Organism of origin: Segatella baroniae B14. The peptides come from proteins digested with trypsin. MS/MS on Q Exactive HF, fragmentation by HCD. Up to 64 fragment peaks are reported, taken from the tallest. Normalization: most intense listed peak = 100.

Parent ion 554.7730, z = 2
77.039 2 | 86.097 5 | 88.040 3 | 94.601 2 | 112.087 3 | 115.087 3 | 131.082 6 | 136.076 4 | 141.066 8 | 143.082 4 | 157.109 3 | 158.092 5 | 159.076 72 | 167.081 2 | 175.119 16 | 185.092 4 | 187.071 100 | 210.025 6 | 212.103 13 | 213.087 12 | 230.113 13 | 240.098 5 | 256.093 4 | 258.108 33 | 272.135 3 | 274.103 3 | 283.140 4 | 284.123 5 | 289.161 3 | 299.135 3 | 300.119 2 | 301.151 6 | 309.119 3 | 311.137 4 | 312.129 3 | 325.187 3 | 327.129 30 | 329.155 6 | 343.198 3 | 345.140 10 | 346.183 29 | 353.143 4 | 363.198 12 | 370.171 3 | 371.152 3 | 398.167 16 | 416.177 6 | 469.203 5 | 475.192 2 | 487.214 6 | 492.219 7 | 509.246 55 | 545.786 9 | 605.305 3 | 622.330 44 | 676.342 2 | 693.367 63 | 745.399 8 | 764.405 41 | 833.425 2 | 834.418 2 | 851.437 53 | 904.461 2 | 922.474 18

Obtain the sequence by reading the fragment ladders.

Precursor record: m/z 554.7730 | charge 2+ | neutral mass 1107.531 Da.

The y ladder begins at 19.018 (water plus a proton) and is read from the C-terminus:
y1 175.119: +156.101 = R
y2 289.161: +114.042 = N
y3 346.183: +57.022 = G
y4 509.246: +163.063 = Y
y5 622.330: +113.084 = L/I
y6 693.367: +71.037 = A
y7 764.405: +71.038 = A
y8 851.437: +87.032 = S
y9 922.474: +71.037 = A
Spacing between the final y ion and MH+: 186.06 = a mass that would fit W, or A + D, or E + G

b series, reading in from the N-terminus, initial value a proton (1.007):
b 187.071: +186.064 = a mass that would fit W, or A + D, or E + G
b 258.108: +71.037 = A
b 345.140: +87.032 = S
b 416.177: +71.037 = A
b 487.214: +71.037 = A

That gives [186.064 Da]ASAALYGNR; these steps do not settle the rest. Leu and Ile weigh the same, so both are written L.

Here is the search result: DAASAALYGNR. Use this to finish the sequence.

Gap 186.064 -> DA (186.064)
Its calculated mass is 1107.531 Da, and the precursor gives 1107.531.

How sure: 0.99
Labelled peaks: 187.071 b2; 159.076 a2; 693.367 y6; 509.246 y4; 851.437 y8; 622.330 y5; 764.405 y7; 258.108 b3; 327.129 b4-H2O; 346.183 y3; 922.474 y9; 175.119 y1; 398.167 b5-H2O; 230.113 a3; 345.140 b4; 492.219 y4-NH3; 329.155 y3-NH3; 487.214 b6; 301.151 int AASA; 416.177 b5; 86.097 immonium L/I; 469.203 b6-H2O; 240.098 b3-H2O; 158.092 y1-NH3; 136.076 immonium Y; 143.082 int AA; 289.161 y2; 112.087 immonium R-NH3; 272.135 y2-NH3; 115.087 int AA-CO; 88.040 a1; 157.109 y1-H2O; 343.198 int SAAL; 605.305 y5-NH3; 834.418 y8-NH3; 676.342 y6-NH3; 833.425 y8-H2O; 904.461 y9-H2O